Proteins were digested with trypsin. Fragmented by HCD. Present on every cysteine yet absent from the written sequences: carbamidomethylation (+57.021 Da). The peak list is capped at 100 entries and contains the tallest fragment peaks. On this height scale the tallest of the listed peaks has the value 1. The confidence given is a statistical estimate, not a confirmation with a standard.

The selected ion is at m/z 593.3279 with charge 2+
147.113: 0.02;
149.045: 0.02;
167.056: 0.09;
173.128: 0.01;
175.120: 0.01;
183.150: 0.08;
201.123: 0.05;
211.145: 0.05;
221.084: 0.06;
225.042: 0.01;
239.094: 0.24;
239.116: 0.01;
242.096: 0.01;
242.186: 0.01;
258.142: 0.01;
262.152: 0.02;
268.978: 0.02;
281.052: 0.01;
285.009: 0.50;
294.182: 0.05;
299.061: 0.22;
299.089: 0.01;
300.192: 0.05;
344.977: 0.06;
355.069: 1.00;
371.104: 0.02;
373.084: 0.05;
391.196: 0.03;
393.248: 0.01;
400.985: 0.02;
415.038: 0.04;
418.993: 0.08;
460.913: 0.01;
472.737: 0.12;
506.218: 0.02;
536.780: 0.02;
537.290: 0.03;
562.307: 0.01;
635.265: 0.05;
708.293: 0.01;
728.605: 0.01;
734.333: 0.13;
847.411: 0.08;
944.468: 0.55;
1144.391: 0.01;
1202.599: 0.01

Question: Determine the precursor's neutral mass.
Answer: Neutral mass: 1184.641 Da; formula: (m/z − 1.00728) × 2.

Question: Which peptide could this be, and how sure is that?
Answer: IKPLVEDESR
Certainty: 0.99
Other possibilities: none

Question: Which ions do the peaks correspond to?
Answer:
- 175.12: y1 +R
- 262.15: y2 +S
- 391.20: y3 +E
- 506.22: y4 +D
- 635.27: y5 +E
- 734.33: y6 +V
- 847.41: y7 +L
- 944.47: y8 +P
- 472.74: y8²⁺
- 536.78: y9²⁺ +K
- 242.19: b2 +IK